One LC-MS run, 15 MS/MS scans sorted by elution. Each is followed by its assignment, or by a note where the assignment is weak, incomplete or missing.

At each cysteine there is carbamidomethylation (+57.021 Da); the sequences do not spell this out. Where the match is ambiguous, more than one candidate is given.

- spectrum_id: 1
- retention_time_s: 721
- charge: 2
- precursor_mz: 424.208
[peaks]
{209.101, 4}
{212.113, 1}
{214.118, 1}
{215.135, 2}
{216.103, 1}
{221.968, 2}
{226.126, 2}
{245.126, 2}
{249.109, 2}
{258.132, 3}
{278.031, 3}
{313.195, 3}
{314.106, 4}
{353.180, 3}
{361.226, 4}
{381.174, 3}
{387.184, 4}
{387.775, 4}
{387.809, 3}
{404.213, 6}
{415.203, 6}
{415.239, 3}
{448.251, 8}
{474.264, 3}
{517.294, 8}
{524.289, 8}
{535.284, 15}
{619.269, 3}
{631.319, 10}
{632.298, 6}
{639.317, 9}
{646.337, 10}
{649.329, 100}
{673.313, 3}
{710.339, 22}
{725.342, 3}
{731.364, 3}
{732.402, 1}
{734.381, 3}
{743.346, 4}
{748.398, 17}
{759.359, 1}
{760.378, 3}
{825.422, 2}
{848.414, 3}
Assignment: no confident match
Measured neutral mass: 846.401 Da

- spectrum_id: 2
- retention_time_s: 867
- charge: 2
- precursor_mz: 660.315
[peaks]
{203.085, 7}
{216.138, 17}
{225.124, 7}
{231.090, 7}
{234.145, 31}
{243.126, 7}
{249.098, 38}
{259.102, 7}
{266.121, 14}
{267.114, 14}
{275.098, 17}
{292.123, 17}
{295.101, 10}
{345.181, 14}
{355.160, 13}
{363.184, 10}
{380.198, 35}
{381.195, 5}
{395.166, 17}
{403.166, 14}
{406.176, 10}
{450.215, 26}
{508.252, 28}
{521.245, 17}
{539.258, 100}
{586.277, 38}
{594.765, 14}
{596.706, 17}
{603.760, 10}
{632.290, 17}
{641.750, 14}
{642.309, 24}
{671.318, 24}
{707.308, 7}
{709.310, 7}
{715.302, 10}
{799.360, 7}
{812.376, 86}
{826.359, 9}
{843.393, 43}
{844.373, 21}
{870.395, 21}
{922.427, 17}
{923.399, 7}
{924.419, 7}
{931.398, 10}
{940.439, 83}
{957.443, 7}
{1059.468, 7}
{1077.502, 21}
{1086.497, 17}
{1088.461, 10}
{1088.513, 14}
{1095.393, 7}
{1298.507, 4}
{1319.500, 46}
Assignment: LEHQYQASESK, probability 99%
Calculated monoisotopic mass: 1318.6153 Da
Bond coverage: 8 of 10
Measured neutral mass: 1318.615 Da
What each peak is:
216.14	y2-H2O
225.12	b2-H2O
234.15	y2
345.18	y3-H2O
363.18	y3
380.20	b3
395.17	EHQ internal
450.22	y4
508.25	b4
539.26	y9++
594.77	y10-H2O++
632.29	y6-NH3
671.32	b5
799.36	b6
812.38	y7
870.40	b7
922.43	y8-H2O
923.40	y8-NH3
940.44	y8
957.44	b8
1059.47	y9-H2O
1077.50	y9
1086.50	b9

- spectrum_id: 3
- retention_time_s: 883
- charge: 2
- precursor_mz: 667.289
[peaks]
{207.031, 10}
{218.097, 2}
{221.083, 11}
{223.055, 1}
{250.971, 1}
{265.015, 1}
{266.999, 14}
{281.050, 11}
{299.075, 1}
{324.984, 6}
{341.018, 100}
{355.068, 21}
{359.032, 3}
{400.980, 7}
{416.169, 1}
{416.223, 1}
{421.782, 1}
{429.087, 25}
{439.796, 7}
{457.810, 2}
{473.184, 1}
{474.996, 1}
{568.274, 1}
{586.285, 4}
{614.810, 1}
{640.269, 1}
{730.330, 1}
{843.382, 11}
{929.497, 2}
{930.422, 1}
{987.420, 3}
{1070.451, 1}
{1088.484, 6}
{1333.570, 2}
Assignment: unidentified
Measured neutral mass: 1332.563 Da

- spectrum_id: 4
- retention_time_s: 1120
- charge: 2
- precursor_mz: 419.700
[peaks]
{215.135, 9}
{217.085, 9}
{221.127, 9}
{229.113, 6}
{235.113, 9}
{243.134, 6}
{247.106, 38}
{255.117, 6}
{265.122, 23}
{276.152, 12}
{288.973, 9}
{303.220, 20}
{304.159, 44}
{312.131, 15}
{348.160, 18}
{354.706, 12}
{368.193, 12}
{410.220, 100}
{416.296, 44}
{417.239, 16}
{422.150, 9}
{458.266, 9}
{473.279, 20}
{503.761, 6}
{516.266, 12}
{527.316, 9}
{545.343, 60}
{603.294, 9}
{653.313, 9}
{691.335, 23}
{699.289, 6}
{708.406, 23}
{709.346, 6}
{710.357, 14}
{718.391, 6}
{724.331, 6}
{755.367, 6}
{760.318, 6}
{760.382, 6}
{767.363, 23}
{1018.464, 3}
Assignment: no peptide assigned
Measured neutral mass: 837.385 Da

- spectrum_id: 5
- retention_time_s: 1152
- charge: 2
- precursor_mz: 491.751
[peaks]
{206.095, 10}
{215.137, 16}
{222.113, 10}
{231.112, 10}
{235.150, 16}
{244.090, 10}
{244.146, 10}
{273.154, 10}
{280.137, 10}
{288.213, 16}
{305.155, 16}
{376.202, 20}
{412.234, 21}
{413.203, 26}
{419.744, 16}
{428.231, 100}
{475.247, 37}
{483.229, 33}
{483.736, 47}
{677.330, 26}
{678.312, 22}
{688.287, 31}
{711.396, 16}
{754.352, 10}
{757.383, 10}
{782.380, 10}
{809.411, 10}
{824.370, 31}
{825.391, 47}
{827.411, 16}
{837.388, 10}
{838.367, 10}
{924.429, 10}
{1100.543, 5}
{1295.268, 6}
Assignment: unassigned
Measured neutral mass: 981.487 Da

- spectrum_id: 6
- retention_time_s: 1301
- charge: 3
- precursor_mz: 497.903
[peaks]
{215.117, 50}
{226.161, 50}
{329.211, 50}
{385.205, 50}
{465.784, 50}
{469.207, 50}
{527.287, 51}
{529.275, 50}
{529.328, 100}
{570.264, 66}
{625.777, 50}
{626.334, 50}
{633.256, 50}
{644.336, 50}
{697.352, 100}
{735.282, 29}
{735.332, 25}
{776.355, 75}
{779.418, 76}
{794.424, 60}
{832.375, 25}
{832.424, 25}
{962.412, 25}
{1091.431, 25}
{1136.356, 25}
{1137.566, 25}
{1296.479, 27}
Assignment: no reliable match
Measured neutral mass: 1490.687 Da

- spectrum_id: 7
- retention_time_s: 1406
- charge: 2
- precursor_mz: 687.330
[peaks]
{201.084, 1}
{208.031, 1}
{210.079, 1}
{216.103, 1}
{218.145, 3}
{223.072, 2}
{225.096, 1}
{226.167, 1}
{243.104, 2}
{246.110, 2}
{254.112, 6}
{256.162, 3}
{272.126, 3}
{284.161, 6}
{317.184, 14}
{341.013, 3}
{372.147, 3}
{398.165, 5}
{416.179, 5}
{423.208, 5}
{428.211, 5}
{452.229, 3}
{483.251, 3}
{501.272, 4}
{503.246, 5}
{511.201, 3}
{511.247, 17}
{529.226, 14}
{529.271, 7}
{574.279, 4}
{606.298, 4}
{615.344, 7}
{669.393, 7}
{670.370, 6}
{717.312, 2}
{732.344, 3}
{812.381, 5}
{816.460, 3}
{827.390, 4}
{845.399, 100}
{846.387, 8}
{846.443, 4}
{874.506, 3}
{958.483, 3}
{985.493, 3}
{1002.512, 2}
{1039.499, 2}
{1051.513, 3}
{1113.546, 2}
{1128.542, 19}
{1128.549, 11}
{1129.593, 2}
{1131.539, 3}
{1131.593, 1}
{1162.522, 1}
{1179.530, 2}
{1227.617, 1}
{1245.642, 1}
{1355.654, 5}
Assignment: no confident match
Measured neutral mass: 1372.645 Da

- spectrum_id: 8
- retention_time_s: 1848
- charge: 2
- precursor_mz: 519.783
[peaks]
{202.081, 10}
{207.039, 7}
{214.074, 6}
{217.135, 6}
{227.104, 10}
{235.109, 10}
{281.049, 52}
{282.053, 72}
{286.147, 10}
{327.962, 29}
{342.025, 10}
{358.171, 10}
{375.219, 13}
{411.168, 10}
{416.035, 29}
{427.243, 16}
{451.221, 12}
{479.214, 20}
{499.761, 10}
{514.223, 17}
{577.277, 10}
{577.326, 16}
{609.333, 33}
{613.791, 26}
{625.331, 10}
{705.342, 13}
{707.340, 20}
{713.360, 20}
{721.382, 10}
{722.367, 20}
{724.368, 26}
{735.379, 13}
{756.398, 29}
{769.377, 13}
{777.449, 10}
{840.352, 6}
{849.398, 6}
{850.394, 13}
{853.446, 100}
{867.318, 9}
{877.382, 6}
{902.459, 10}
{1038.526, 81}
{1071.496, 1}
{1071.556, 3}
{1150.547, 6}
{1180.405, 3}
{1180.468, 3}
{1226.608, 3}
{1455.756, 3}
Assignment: GKPFYAVEK, probability 60%
Measured neutral mass: 1037.551 Da
What each peak is:
375.22	y3
609.33	y5
756.40	y6
853.45	y7

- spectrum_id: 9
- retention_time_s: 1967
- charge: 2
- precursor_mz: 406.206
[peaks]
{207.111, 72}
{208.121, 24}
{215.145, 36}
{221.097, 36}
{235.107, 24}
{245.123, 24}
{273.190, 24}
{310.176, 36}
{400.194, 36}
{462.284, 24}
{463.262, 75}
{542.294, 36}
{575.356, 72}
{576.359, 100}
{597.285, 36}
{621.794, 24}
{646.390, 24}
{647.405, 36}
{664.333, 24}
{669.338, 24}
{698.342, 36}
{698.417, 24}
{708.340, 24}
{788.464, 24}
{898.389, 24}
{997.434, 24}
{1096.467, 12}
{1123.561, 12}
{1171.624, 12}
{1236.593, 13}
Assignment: no reliable match
Measured neutral mass: 810.397 Da

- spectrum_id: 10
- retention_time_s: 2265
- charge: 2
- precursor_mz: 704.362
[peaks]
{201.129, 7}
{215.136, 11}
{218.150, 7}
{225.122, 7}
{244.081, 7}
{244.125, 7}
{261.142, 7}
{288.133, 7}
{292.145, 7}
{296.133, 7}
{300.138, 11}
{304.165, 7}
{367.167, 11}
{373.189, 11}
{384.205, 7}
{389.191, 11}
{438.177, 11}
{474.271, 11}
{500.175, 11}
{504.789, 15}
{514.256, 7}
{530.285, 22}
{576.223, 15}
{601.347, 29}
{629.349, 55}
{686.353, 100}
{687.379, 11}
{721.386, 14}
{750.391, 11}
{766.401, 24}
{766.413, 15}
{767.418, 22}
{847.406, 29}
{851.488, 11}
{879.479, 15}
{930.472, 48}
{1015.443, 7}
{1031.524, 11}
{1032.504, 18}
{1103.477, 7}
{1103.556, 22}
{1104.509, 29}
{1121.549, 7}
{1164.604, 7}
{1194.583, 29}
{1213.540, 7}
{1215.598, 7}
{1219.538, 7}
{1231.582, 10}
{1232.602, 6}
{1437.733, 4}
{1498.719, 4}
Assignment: not identified
Measured neutral mass: 1406.709 Da

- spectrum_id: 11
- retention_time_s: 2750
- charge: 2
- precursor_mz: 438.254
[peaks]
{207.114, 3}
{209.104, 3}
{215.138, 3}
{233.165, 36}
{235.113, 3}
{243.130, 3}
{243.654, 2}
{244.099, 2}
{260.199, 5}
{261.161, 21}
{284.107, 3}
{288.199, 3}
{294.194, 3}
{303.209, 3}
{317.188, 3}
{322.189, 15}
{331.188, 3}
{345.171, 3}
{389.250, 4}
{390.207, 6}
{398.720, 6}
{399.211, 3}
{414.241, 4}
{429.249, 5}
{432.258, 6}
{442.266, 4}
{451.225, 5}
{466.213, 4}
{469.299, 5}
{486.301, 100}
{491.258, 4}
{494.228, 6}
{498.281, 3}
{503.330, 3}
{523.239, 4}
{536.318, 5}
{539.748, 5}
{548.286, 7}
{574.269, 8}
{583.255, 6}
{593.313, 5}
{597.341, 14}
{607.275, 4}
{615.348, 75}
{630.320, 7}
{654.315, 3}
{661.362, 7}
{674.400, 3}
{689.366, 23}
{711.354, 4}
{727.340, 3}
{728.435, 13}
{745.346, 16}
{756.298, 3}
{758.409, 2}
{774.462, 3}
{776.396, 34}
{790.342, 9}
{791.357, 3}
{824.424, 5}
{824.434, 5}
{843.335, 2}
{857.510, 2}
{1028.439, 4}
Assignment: FLEPTLR, probability 75%
Measured neutral mass: 874.493 Da
What each peak is:
215.14	TL internal
233.17	a2
243.65	y4++
261.16	b2
288.20	y2
389.25	y3
390.21	b3
429.25	parent-H2O++
486.30	y4
597.34	y5-H2O
615.35	y5
728.44	y6

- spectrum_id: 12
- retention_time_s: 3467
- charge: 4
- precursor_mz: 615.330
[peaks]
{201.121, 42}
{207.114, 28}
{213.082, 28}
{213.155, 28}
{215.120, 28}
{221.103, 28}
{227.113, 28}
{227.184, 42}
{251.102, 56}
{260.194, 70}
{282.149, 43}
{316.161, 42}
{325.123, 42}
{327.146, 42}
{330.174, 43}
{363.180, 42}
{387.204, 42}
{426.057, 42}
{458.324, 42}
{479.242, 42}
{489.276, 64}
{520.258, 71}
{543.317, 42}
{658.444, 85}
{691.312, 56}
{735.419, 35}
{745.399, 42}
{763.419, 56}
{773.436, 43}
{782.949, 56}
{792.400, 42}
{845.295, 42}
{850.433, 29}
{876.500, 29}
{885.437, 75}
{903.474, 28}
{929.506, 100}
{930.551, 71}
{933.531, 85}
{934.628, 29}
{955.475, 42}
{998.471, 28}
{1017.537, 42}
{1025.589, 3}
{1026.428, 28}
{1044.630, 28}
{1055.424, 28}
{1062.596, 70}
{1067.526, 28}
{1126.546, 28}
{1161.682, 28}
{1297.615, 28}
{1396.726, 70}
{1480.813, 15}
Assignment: unknown
Measured neutral mass: 2457.291 Da

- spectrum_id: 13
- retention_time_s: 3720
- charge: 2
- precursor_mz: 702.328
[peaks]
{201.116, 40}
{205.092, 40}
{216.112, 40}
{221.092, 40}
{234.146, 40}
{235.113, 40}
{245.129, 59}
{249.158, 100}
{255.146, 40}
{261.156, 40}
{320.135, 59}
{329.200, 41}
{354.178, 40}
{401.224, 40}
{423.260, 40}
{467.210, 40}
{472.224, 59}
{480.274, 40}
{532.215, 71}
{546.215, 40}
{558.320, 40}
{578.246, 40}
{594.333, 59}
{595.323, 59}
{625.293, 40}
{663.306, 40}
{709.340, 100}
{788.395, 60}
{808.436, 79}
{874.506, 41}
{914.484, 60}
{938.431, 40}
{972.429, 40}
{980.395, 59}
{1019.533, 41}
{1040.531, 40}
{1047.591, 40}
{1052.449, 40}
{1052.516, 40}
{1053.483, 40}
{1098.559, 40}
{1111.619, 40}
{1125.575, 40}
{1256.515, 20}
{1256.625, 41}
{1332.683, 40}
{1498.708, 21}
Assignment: no confident match
Measured neutral mass: 1402.641 Da

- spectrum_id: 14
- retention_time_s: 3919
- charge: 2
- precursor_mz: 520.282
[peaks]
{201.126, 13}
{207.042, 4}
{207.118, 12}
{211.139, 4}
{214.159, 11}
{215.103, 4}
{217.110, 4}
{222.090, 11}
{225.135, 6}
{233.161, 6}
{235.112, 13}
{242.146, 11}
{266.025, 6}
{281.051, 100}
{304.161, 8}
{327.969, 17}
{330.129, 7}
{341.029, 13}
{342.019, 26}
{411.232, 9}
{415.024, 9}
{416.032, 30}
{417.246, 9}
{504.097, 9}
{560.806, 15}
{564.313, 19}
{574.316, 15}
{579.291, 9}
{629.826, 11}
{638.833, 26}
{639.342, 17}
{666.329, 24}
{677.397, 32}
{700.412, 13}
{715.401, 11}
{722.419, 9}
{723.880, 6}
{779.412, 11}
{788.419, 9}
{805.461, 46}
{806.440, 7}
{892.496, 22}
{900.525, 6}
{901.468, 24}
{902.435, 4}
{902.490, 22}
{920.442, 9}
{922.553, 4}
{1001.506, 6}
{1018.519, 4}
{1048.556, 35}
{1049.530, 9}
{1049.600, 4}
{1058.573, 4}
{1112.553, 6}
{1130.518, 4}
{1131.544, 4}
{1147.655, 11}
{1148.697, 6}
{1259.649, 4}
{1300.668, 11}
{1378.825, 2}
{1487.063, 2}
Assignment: SFQLFLER, probability 90%
Calculated monoisotopic mass: 1038.5498 Da
Bond coverage: 5 of 7
Measured neutral mass: 1038.549 Da
What each peak is:
235.11	b2
304.16	y2
417.25	y3
564.31	y4
677.40	y5
788.42	y6-NH3
805.46	y6

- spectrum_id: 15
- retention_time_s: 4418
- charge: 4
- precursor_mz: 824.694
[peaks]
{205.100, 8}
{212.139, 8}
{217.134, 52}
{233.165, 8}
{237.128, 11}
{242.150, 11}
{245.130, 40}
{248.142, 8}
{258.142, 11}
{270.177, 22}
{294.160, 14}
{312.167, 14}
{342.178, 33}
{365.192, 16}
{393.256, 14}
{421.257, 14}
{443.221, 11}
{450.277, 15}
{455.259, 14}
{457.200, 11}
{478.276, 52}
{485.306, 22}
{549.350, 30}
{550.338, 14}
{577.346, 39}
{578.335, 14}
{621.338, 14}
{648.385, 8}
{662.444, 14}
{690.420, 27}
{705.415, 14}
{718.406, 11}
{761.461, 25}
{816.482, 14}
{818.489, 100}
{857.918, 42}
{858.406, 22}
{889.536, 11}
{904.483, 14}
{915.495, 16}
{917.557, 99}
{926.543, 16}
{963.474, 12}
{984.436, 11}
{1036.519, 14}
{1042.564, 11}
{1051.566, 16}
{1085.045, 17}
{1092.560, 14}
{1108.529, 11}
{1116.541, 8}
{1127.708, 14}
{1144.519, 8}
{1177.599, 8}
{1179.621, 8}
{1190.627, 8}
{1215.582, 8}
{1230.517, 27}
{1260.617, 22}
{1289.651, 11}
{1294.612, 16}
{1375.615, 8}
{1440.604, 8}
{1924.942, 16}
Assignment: unidentified
Measured neutral mass: 3294.747 Da

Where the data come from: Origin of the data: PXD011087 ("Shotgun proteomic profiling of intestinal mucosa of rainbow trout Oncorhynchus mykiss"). The sample material stems from Oncorhynchus mykiss. Rainbow trout were bath-exposed to Yersinia ruckeri biotype 1 (CSF007-82) or biotype 2 (A7959-11), or mock-exposed to sterile broth, and the posterior intestinal mucosa was sampled to profile proteome changes. Pools of three fish form three biological replicates per group; these runs are the information-dependent acquisition runs at 3 days post exposure. Sample conditions: material: posterior intestinal mucosa; treatment: Yersinia ruckeri biotype 1 (CSF007-82) bath exposure; time: 3 days post exposure; extract: FASP tryptic digest. Peptides were produced with trypsin as the protease. MS/MS acquired on TripleTOF 5600.